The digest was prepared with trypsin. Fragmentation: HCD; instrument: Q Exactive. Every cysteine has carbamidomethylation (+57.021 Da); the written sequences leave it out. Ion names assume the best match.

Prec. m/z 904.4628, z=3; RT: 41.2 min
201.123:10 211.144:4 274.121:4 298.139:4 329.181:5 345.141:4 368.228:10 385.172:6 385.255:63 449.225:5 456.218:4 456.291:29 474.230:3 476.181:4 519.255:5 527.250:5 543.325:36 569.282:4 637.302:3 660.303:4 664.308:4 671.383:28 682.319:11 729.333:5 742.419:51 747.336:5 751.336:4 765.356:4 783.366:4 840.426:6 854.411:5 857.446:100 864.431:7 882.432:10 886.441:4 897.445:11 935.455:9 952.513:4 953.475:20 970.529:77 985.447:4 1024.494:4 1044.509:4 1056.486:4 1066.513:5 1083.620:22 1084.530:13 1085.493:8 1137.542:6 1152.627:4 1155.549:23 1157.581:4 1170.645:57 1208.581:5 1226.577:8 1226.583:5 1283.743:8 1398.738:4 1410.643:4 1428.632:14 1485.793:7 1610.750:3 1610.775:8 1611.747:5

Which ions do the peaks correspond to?
mz,ion
385.255,y3
456.291,y4
543.325,y5
671.383,y6
742.419,y7
857.446,y8
970.529,y9
1083.620,y10
1170.645,y11
1283.743,y12
1485.793,y14
329.181,b4
519.255,b5
682.319,b6
882.432,b8
953.475,b9
1155.549,b11
1226.583,b12
1428.632,b14
368.228,y3-NH3
840.426,y8-NH3
952.513,y9-H2O
1152.627,y11-H2O
664.308,b6-H2O
751.336,b7-H2O
864.431,b8-H2O
935.455,b9-H2O
1066.513,b10-H2O
1137.542,b11-H2O
1208.581,b12-H2O
1410.643,b14-H2O
1610.750,b16-H2O
201.123,internal-SL
211.144,internal-PL
274.121,internal-AMA
345.141,internal-AASD
1611.747,b16-H2O iso1

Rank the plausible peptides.
VAGTW[Trp->Kynurenin]YSLAMAASDISLLDAQSAPLR, 0.90

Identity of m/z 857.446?
Assignment for m/z 857.446: y8, i.e. the last 8 residues (DAQSAPLR), charge 1+.

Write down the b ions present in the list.
b4, b5, b6, b8, b9, b11, b12 and b14.